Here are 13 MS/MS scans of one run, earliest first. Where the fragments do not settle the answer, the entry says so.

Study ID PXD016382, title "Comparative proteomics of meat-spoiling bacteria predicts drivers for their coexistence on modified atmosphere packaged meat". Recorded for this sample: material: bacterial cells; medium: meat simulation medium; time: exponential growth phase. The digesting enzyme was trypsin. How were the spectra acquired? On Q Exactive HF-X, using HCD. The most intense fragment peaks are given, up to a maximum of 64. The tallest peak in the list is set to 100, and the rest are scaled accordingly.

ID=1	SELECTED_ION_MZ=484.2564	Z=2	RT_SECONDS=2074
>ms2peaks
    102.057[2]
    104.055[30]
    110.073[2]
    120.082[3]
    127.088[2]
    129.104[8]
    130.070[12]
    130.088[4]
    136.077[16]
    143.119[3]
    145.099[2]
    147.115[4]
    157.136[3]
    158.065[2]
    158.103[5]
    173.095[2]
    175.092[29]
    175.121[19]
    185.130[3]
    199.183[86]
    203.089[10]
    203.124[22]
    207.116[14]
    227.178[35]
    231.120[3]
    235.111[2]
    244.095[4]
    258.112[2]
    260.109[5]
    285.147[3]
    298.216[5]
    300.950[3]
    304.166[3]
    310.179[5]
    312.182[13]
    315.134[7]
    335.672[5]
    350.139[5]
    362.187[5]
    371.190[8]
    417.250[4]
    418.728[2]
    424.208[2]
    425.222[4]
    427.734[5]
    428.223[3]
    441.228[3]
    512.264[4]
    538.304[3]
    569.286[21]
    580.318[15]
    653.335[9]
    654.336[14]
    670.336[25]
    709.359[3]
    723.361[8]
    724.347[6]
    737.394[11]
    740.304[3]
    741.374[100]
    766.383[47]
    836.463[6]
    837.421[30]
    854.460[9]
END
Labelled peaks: 147.115 = y1; 310.179 = y2; 737.394 = y6; 836.463 = y7; 231.120 = b2; 129.104 = y1-H2O; 130.088 = y1-NH3; 203.124 = a2; 102.057 = imm(E); 104.055 = imm(M); 136.077 = imm(Y)
Candidate peptides: {"MVNEAIYK": 0.40, "another sequence or form": 0.60}

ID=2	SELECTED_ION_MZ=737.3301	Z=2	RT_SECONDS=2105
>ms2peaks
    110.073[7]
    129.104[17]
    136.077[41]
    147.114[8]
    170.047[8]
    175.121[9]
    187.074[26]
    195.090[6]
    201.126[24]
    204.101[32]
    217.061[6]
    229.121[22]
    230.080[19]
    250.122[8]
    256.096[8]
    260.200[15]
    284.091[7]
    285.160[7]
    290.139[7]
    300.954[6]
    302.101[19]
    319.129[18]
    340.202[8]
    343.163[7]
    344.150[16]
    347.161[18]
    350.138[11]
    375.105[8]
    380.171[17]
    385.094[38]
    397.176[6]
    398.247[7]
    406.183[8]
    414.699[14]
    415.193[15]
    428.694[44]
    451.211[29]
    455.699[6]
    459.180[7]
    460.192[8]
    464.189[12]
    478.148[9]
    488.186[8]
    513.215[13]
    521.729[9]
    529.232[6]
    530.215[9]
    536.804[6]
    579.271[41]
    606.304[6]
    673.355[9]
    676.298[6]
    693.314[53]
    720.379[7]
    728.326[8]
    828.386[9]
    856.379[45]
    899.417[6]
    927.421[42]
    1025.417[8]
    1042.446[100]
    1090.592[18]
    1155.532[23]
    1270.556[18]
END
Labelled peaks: 204.101 = y2; 319.129 = y3; 195.090 = b2; 380.171 = b5; 451.211 = b6; 579.271 = b7; 290.139 = b7^2; 693.314 = b8; 347.161 = b8^2; 856.379 = b9; 428.694 = b9^2; 927.421 = b10; 1042.446 = b11; 521.729 = b11^2; 1155.532 = b12; 1270.556 = b13; 187.074 = y2-NH3; 302.101 = y3-NH3; 415.193 = y4-NH3; 529.232 = y5-H2O; 530.215 = y5-NH3; 455.699 = b10-NH3^2; 1025.417 = b11-NH3; 513.215 = b11-NH3^2; 828.386 = a9; 899.417 = a10; 728.326 = precursor-H2O^2; 201.126 = int. DI-CO; 229.121 = int. DI; 230.080 = int. DN; 343.163 = int. IDN; 344.150 = int. DID; 350.138 = int. YAD; 110.073 = imm(H); 136.077 = imm(Y)
Candidate peptides: {"HGGGAAQNYADIDNA": 0.99}
PTMs: none; Molecular formula: C60H88N20O24; Monoisotopic mass: 1472.6280 Da; Backbone bonds with an ion: 10 of 14; Protein: Elongation factor Tu (tuf, A0A2R7ZTT3); Protein's organism: Carnobacterium divergens

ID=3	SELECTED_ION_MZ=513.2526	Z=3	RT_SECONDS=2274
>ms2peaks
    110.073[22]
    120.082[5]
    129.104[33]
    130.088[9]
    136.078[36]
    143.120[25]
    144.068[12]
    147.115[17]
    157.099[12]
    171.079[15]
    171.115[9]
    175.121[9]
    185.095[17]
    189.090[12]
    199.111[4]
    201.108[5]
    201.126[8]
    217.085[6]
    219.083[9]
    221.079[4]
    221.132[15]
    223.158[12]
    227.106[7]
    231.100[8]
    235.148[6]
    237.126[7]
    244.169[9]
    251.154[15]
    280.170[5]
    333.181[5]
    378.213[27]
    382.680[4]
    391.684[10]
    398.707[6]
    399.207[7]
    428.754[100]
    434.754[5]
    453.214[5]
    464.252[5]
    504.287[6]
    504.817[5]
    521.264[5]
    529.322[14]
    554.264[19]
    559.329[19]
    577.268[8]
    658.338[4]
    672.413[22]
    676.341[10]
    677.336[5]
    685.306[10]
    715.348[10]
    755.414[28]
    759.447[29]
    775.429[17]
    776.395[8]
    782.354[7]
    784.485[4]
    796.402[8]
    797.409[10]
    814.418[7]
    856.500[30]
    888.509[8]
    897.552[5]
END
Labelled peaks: 147.115 = y1; 521.264 = y5; 715.348 = y7; 814.418 = y8; 464.252 = y9^2; 217.085 = b2; 129.104 = y1-H2O; 130.088 = y1-NH3; 796.402 = y8-H2O; 398.707 = y8-H2O^2; 189.090 = a2; 110.073 = imm(H); 136.078 = imm(Y); 399.207 = y8-H2O^2 M+1; 797.409 = y8-H2O M+1
Candidate peptides: {"DTYTEIVGHGTTDK picked at isotope +1": 0.90}
PTMs: none; Molecular formula: C65H101N17O26; Monoisotopic mass: 1535.7104 Da; Backbone bonds with an ion: 6 of 13; Protein: Polyisoprenyl-teichoic acid--peptidoglycan teichoic acid transferase TagU (tagU, A0A7Z8D0E8); Protein's organism: Carnobacterium divergens

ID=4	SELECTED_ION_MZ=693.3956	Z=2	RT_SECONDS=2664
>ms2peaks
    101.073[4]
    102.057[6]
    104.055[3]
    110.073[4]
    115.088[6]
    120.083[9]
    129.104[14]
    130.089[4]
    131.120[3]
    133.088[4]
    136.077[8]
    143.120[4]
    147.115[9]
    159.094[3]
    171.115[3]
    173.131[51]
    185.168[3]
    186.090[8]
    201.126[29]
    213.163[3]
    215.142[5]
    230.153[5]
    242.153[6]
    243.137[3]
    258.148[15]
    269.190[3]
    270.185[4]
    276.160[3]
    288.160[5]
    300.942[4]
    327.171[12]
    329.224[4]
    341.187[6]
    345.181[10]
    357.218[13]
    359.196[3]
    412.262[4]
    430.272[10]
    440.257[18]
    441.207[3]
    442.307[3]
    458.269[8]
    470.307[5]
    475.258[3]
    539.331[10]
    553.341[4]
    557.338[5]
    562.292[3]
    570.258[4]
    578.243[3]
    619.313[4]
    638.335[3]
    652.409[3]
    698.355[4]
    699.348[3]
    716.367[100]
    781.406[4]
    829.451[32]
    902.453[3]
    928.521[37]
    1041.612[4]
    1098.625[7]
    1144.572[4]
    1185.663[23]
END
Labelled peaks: 147.115 = y1; 276.160 = y2; 475.258 = y4; 562.292 = y5; 619.313 = y6; 716.367 = y7; 829.451 = y8; 928.521 = y9; 1041.612 = y10; 1098.625 = y11; 1185.663 = y12; 201.126 = b2; 288.160 = b3; 345.181 = b4; 458.269 = b5; 557.338 = b6; 129.104 = y1-H2O; 130.089 = y1-NH3; 258.148 = y2-H2O; 698.355 = y7-H2O; 699.348 = y7-NH3; 327.171 = b4-H2O; 440.257 = b5-H2O; 539.331 = b6-H2O; 652.409 = b7-H2O; 173.131 = a2; 430.272 = a5; 143.120 = int. GI-CO; 171.115 = int. GI; 185.168 = int. IV-CO; 213.163 = int. IV; 270.185 = int. GIV; 357.218 = int. VSGI; 570.258 = int. PGSAQE; 101.073 = imm(Q); 102.057 = imm(E)
Candidate peptides: {"TVSGIVLPGSAQEK": 0.99}
PTMs: none; Molecular formula: C60H104N16O21; Monoisotopic mass: 1384.7562 Da; Backbone bonds with an ion: 11 of 13; Protein: Co-chaperonin GroES (groES, A0A2R7ZWK1); Protein's organism: Carnobacterium divergens

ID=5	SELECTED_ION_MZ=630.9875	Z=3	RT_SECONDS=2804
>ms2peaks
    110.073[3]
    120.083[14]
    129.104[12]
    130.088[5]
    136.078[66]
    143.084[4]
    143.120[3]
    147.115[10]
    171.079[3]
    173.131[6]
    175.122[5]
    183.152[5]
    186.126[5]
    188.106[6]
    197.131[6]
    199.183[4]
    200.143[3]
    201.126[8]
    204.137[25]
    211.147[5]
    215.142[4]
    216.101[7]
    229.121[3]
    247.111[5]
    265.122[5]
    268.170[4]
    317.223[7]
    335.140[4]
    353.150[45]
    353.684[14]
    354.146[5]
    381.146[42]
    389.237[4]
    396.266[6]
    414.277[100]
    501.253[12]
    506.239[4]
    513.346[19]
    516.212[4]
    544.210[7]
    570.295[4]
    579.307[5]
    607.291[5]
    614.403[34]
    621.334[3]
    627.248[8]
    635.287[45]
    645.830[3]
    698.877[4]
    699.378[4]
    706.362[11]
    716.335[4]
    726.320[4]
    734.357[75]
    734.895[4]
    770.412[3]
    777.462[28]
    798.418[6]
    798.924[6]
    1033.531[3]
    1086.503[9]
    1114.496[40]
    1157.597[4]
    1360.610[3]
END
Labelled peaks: 147.115 = y1; 204.137 = y2; 317.223 = y3; 414.277 = y4; 513.346 = y5; 777.462 = y7; 389.237 = y7^2; 1157.597 = y11; 579.307 = y11^2; 506.239 = b4; 635.287 = b5; 734.357 = b6; 1114.496 = b10; 129.104 = y1-H2O; 130.088 = y1-NH3; 186.126 = y2-H2O; 396.266 = y4-H2O; 570.295 = y11-H2O^2; 1360.610 = b12-H2O; 607.291 = a5; 706.362 = a6; 1086.503 = a10; 173.131 = int. TV-CO; 183.152 = int. PL-CO; 197.131 = int. VP; 201.126 = int. TV; 211.147 = int. PL; 229.121 = int. EV; 247.111 = int. YT-H2O; 265.122 = int. YT; 268.170 = int. PLG; 381.146 = int. PD(-18.01)GE; 544.210 = int. PD(-18.01)GEY; 120.083 = imm(F); 136.078 = imm(Y)
Candidate peptides: {"SFRDEVPD(-18.01)GEYTVPLGK": 0.60, "SFRDEVPDGE(-18.01)YTVPLGK": 0.30}
The doubt is over which residue is modified.
Protein: Alpha-ketoacid dehydrogenase subunit beta (CKN69_11245, A0A2R8A1G3); Protein's organism: Carnobacterium divergens

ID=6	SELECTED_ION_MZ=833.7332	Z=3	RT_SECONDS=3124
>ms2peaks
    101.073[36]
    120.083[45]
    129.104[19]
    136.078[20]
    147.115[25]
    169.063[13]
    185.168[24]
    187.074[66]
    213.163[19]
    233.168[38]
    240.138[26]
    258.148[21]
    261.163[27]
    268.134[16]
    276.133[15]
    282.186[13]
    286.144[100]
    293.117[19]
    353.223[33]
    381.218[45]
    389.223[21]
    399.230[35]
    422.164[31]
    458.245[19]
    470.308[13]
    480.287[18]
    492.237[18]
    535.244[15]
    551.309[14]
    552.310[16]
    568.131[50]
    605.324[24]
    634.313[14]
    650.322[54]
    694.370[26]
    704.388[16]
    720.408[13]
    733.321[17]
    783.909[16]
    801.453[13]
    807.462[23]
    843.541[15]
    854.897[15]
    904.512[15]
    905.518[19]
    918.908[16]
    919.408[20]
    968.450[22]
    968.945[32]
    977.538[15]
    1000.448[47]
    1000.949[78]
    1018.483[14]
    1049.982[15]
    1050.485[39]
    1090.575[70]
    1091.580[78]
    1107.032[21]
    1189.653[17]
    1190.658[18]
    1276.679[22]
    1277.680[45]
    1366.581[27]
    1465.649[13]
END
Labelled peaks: 147.115 = y1; 650.322 = y5; 1366.581 = y11; 1465.649 = y12; 733.321 = y12^2; 918.908 = y15^2; 1000.448 = y16^2; 1049.982 = y17^2; 187.074 = b2; 286.144 = b3; 399.230 = b4; 129.104 = y1-H2O; 968.450 = y16-CH4SO^2; 169.063 = b2-H2O; 268.134 = b3-H2O; 381.218 = b4-H2O; 480.287 = b5-H2O; 258.148 = a3; 422.164 = int. YEE; 535.244 = int. YEEI; 136.078 = imm(Y); 919.408 = y15^2 M+1; 968.945 = y16-CH4SO^2 M+1; 1000.949 = y16^2 M+1; 1050.485 = y17^2 M+1
Candidate peptides: {"EGVLVYEEIVSEM(+15.99)SHEPNYEK picked at isotope +2": 0.85, "another sequence or form": 0.15}
PTMs: oxidation on M13; Molecular formula: C109H165N25O40S; Monoisotopic mass: 2496.1366 Da; Backbone bonds with an ion: 9 of 20

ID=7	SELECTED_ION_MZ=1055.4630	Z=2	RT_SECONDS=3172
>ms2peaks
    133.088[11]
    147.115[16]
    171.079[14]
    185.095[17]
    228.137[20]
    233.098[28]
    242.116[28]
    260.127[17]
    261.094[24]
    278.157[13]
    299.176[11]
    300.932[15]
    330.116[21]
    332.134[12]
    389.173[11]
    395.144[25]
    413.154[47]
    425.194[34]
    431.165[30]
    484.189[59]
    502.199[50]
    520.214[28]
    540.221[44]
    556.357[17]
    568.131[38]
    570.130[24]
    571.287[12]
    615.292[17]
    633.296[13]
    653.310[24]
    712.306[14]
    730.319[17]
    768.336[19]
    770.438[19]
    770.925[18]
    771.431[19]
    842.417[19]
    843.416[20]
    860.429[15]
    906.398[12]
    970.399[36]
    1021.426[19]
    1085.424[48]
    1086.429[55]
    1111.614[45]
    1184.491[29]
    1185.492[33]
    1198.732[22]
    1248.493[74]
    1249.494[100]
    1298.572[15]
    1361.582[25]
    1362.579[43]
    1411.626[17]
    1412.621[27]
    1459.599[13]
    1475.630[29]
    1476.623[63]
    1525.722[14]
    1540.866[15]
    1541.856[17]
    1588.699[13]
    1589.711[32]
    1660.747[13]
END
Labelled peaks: 147.115 = y1; 278.157 = y2; 425.194 = y3; 540.221 = y4; 653.310 = y5; 768.336 = y6; 970.399 = y8; 1085.424 = y9; 1248.493 = y10; 1361.582 = y11; 1475.630 = y12; 1588.699 = y13; 261.094 = b2; 520.214 = b5; 633.296 = b6; 860.429 = b8; 906.398 = y8-CH4SO; 1021.426 = y9-CH4SO; 1184.491 = y10-CH4SO; 1411.626 = y12-CH4SO; 330.116 = b3-H2O; 431.165 = b4-H2O; 502.199 = b5-H2O; 615.292 = b6-H2O; 730.319 = b7-NH3; 842.417 = b8-H2O; 233.098 = a2; 242.116 = int. STA-H2O; 260.127 = int. STA; 299.176 = int. ALN; 843.416 = b8-H2O M+1; 1086.429 = y9 M+1; 1185.492 = y10-CH4SO M+1; 1249.494 = y10 M+1; 1362.579 = y11 M+1; 1412.621 = y12-CH4SO M+1; 1476.623 = y12 M+1; 1589.711 = y13 M+1
Candidate peptides: {"EMSTALNLYDSDDIDM(+15.99)MK picked at isotope +2": 0.90, "EMSTALNLYDSDDIDMM(+15.99)K picked at isotope +2": 0.05}
The doubt is over which residue is modified.
PTMs: oxidation on M16; Molecular formula: C86H138N20O35S3; Monoisotopic mass: 2106.8796 Da; Backbone bonds with an ion: 13 of 17

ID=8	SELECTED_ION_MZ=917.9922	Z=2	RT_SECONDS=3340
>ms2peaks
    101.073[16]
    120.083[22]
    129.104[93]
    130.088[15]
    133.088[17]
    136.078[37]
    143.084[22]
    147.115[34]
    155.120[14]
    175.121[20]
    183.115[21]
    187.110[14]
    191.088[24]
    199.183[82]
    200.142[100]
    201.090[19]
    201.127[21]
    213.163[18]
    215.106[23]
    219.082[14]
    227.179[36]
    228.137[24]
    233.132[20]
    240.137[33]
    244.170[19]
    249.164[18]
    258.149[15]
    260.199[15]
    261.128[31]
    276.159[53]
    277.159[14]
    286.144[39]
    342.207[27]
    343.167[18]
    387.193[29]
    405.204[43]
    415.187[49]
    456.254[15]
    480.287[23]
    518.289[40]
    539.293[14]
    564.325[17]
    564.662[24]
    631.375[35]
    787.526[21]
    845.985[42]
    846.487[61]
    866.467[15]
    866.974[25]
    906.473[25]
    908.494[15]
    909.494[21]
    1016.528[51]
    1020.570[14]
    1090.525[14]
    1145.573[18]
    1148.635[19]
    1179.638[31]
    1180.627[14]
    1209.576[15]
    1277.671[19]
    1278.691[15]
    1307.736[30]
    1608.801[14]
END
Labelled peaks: 276.159 = y2; 405.204 = y3; 518.289 = y4; 631.375 = y5; 1020.570 = y8; 1148.635 = y9; 1277.671 = y10; 227.179 = b2; 342.207 = b3; 1090.525 = b9; 258.149 = y2-H2O; 387.193 = y3-H2O; 539.293 = b5-H2O; 199.183 = a2; 101.073 = imm(Q); 120.083 = imm(F)
Candidate peptides: {"LLDSQEQEFLLIEKE picked at isotope +1": 0.99}
PTMs: none; Molecular formula: C82H132N18O29; Monoisotopic mass: 1832.9408 Da; Backbone bonds with an ion: 10 of 14; Protein: Uncharacterized protein (CKN69_09490, A0A7Z8CX00); Protein's organism: Carnobacterium divergens

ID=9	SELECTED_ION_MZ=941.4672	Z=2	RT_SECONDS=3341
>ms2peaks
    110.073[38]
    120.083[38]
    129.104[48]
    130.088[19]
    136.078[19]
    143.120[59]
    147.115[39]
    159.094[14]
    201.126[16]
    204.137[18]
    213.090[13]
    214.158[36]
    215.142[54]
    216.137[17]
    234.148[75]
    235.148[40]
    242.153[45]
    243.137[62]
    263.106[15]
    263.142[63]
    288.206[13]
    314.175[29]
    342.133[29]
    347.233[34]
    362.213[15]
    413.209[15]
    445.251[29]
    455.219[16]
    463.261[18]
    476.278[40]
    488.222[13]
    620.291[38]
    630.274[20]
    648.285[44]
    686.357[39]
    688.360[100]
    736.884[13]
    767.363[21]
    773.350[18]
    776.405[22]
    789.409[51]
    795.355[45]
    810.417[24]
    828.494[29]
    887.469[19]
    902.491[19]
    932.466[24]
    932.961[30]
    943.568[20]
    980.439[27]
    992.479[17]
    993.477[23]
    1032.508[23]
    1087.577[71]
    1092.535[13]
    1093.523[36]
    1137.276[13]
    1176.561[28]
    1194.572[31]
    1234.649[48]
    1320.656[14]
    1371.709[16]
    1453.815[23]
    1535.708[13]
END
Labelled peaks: no ion series assigned
Candidate peptides: not identified

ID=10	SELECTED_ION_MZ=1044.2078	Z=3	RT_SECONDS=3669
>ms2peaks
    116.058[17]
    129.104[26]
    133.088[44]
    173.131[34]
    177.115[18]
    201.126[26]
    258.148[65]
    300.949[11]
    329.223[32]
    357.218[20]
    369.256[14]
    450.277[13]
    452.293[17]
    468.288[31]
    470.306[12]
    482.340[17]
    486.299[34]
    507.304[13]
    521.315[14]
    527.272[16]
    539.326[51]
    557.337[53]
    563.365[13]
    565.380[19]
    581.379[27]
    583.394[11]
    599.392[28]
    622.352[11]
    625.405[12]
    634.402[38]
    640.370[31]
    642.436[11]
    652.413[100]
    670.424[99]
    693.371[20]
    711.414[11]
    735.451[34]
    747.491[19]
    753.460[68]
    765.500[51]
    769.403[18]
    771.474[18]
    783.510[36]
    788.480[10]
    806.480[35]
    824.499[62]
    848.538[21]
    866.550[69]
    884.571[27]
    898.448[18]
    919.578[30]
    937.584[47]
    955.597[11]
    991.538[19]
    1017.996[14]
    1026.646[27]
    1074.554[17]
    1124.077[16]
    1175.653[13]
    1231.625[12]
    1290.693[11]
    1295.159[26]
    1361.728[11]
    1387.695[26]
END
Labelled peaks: 507.304 = y4; 693.371 = y6; 991.538 = y9; 1175.653 = y11; 1290.693 = y12; 1361.728 = y13; 1017.996 = y20^2; 1074.554 = y21^2; 1124.077 = y22^2; 1295.159 = y26^2; 1387.695 = y28^2; 201.126 = b2; 258.148 = b3; 357.218 = b4; 129.104 = y1-H2O; 173.131 = a2; 329.223 = a4
Candidate peptides: {"SLGVGQGADVVITAEGADEADAINAIADTMKK": 0.90}
PTMs: none; Molecular formula: C131H220N36O50S; Monoisotopic mass: 3129.5500 Da; Backbone bonds with an ion: 13 of 31; Protein: Phosphocarrier protein HPr (CKN69_08025, A0A2R8A012); Protein's organism: Carnobacterium divergens

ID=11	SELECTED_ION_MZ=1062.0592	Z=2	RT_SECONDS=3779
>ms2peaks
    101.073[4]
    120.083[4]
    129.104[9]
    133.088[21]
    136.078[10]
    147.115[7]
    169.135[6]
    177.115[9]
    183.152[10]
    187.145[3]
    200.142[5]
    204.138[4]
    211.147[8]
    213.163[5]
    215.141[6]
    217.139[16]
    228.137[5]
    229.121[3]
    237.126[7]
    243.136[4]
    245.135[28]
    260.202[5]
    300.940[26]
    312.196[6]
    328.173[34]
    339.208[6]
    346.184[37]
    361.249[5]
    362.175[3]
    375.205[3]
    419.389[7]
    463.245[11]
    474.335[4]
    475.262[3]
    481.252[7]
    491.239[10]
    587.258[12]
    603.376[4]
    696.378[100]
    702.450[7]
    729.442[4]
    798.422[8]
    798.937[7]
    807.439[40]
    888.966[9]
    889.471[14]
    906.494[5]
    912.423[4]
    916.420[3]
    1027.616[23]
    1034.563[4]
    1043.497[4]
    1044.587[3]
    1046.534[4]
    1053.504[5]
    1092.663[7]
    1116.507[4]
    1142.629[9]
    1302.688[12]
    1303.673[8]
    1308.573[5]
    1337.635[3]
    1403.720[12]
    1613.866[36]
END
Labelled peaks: 147.115 = y1; 260.202 = y2; 361.249 = y3; 474.335 = y4; 603.376 = y5; 702.450 = y6; 1027.616 = y9; 1142.629 = y10; 1302.688 = y11; 1403.720 = y12; 1613.866 = y14; 807.439 = y14^2; 888.966 = y15^2; 245.135 = b2; 346.184 = b3; 129.104 = y1-H2O; 798.422 = y14-H2O^2; 798.937 = y14-NH3^2; 328.173 = b3-H2O; 491.239 = b4-H2O; 217.139 = a2; 183.152 = int. PL-CO; 187.145 = int. LT-CO; 211.147 = int. PL; 215.141 = int. LT; 229.121 = int. LD; 243.136 = int. EL; 312.196 = int. PLT; 362.175 = int. TYP; 475.262 = int. TYPL; 587.258 = int. PLTC(+57.02)D; 136.078 = imm(Y); 889.471 = y15^2 M+1
Candidate peptides: {"LMTYPLTC(+57.02)DPLDVELTLK picked at isotope +1": 0.99}
PTMs: carbamidomethylation on C8; Molecular formula: C95H156N20O30S2; Monoisotopic mass: 2121.0738 Da; Backbone bonds with an ion: 13 of 17; Protein: Beta-glucosidase (CKN69_04220, A0A4R9CJ32); Protein's organism: Carnobacterium divergens

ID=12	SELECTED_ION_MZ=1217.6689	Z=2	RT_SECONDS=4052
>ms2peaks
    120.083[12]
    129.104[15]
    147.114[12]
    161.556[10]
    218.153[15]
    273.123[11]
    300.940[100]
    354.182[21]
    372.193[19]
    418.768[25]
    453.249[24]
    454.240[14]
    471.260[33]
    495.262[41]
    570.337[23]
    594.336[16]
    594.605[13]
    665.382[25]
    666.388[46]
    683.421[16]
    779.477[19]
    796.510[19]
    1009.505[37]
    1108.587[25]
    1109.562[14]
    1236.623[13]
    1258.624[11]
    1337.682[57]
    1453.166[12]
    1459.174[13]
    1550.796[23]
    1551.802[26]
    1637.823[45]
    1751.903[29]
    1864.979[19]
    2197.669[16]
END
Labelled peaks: 147.114 = y1; 218.153 = y2; 495.262 = y4; 594.336 = y5; 1009.505 = y9; 1108.587 = y10; 1236.623 = y11; 1337.682 = y12; 1550.796 = y14; 1637.823 = y15; 273.123 = b3; 372.193 = b4; 471.260 = b5; 570.337 = b6; 683.421 = b7; 796.510 = b8; 129.104 = y1-H2O; 354.182 = b4-H2O; 453.249 = b5-H2O; 454.240 = b5-NH3; 666.388 = b7-NH3; 779.477 = b8-NH3; 1551.802 = y14 M+1
Candidate peptides: {"GNTVVVLISNVTQVTNEAVNYAK picked at isotope +1": 0.95}
PTMs: none; Molecular formula: C106H177N29O36; Monoisotopic mass: 2432.2911 Da; Backbone bonds with an ion: 15 of 22; Protein: APC family permease (CKN69_00030, A0A2R7ZWD4); Protein's organism: Carnobacterium divergens

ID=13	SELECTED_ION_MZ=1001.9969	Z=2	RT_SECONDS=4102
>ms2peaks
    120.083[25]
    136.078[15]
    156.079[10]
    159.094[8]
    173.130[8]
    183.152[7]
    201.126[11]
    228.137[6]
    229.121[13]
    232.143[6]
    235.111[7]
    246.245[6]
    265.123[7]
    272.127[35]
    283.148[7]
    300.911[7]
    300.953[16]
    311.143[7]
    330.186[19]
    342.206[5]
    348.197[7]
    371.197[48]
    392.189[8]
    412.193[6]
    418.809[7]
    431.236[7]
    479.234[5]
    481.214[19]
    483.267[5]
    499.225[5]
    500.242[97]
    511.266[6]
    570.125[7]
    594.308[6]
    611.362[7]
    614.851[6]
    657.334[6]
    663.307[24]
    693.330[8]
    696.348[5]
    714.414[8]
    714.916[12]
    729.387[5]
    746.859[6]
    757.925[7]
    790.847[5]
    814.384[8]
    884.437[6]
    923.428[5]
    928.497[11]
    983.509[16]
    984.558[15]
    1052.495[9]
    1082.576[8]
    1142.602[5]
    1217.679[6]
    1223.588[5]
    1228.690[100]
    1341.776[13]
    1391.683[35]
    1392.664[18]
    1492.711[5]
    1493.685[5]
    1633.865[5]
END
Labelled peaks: 156.079 = y1; 814.384 = y7; 1223.588 = y10; 1391.683 = y12; 696.348 = y12^2; 1492.711 = y13; 746.859 = y13^2; 201.126 = b2; 348.197 = b3; 511.266 = b4; 330.186 = b3-H2O; 594.308 = b5-H2O; 173.130 = a2; 483.267 = a4; 120.083 = imm(F); 136.078 = imm(Y)
Candidate peptides: {"ISFYTPAFYVDMVELAH": 0.90}
PTMs: none; Molecular formula: C96H135N19O26S; Monoisotopic mass: 2001.9546 Da; Backbone bonds with an ion: 7 of 16; Protein: Hydroxymethylglutaryl-CoA synthase (CKN69_05820, A0A2R8A2H4); Protein's organism: Carnobacterium divergens